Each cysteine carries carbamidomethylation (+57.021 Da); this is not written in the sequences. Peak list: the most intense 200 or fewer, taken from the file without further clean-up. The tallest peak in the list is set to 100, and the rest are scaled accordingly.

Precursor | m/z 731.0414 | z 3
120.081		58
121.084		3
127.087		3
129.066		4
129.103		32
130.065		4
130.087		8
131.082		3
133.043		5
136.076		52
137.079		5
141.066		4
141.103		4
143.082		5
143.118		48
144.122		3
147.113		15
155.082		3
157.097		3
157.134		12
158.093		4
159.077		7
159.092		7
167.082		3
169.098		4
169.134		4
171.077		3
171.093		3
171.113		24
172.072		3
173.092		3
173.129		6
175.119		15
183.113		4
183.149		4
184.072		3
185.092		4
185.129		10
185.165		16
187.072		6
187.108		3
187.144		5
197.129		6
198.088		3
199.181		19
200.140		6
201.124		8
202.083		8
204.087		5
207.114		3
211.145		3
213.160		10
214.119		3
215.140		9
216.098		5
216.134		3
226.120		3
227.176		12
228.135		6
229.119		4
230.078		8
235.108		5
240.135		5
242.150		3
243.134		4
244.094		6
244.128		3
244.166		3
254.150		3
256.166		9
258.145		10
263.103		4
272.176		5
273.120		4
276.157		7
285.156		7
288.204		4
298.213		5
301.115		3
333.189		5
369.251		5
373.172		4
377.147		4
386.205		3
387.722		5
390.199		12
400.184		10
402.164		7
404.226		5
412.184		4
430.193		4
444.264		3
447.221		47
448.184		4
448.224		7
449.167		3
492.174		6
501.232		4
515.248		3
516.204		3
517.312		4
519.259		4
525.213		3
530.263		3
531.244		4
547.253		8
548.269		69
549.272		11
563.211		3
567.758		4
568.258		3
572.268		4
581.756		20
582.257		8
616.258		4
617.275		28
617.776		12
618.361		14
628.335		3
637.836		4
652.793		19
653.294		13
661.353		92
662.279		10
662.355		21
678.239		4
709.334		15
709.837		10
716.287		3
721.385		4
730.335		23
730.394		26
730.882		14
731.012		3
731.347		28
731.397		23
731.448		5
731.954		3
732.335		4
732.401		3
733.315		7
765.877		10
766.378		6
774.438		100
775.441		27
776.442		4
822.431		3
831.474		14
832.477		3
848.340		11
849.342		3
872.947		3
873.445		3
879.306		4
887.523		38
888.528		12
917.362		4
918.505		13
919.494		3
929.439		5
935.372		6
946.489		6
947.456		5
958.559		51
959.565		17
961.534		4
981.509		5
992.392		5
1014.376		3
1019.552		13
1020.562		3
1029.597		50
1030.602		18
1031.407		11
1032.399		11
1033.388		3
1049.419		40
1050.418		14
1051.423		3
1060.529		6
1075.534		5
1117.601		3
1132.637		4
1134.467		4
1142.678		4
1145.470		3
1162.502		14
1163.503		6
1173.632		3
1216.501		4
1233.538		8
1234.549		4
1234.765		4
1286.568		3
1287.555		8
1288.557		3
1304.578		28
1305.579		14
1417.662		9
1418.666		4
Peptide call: AVNDFDADSNIAAIIITGNEK
Chance of being right: 0.99
PTMs: none; Molecular formula: C94H151N25O35; Precursor mass error: +10.0 ppm; Matched intensity: 64%; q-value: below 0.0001; Neutral mass: 2190.102 Da
Fragment matches: 774.438 [y7], 661.353 [y6], 548.269 [y5], 120.081 [Imm-F], 958.559 [y9], 1029.597 [y10], 143.118 [a2], 447.221 [y4], 1049.419 [b10], 887.523 [y8], 129.103 [y1-H2O], 1304.578 [b13], 775.441 [y7 iso1], 171.113 [b2], 662.355 [y6 iso1], 199.181 [int II-CO], 1030.602 [y10 iso1], 959.565 [y9 iso1], 147.113 [y1], 1050.418 [b10 iso1], 1162.502 [b11], 1305.579 [b13 iso1], 390.199 [y3], 888.528 [y8 iso1], 157.134 [int IA-CO], 227.176 [int II], 549.272 [y5 iso1], 1031.407 [b10-H2O], 848.340 [b8], 400.184 [b4], 662.279 [b6], 258.145 [y2-H2O], 185.129 [int IA], 1417.662 [b14], 215.140 [int IT], 256.166 [int IAA], 130.087 [y1-NH3], 230.078 [int ND], 547.253 [b5], 1287.555 [b13-NH3], 202.083 [int SN], 1233.538 [b12], 733.315 [b7], 285.156 [b3], 448.224 [y4 iso1], 276.157 [y2], 159.077 [int TG], 402.164 [int TGNE], 492.174 [int NDFD], 228.135 [int NI], 244.094 [int NE], 1060.529 [y20^2], 187.072 [int DA], 1163.503 [b11 iso1], 935.372 [b9], 200.140 [int NI-CO], 197.129 [int IT-H2O], 187.144 [int IT-CO], 387.722 [y7^2], 369.251 [int IAAI], 216.098 [int NE-CO], 298.213 [int AII], 235.108 [int DF-CO], 143.082 [int AA], 1418.666 [b14 iso1], 917.362 [b9-H2O], 430.193 [y4-NH3], 519.259 [a5], 1234.549 [b12 iso1], 273.120 [int TGN], 377.147 [int NDF], 531.244 [y5-NH3], 263.103 [int DF], 1142.678 [y11], 373.172 [y3-NH3], 141.066 [int TG-H2O], 776.442 [y7 iso2], 721.385 [y14-NH3^2], 716.287 [b7-NH3], 1145.470 [b11-NH3], 121.084 [Imm-F iso1], 172.072 [int GN], 184.072 [int SN-H2O], 1051.423 [b10 iso2], 849.342 [b8 iso1], 386.205 [int SNIA], 301.115 [int GNE], 214.119 [int VN], 449.167 [int DFDA], 444.264 [y8^2], 144.122 [a2 iso1], 1286.568 [b13-H2O], 1288.557 [b13-NH3 iso1], 131.082 [int TG-CO], 530.263 [y5-H2O]

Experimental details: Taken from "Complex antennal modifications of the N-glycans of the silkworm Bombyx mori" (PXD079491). Source organism: Bombyx mori. Recorded for this sample: extract: HILIC glycopeptide enrichment, trypsin in-solution digest. Enzyme: trypsin. Spectra were recorded on Q Exactive HF using HCD fragmentation.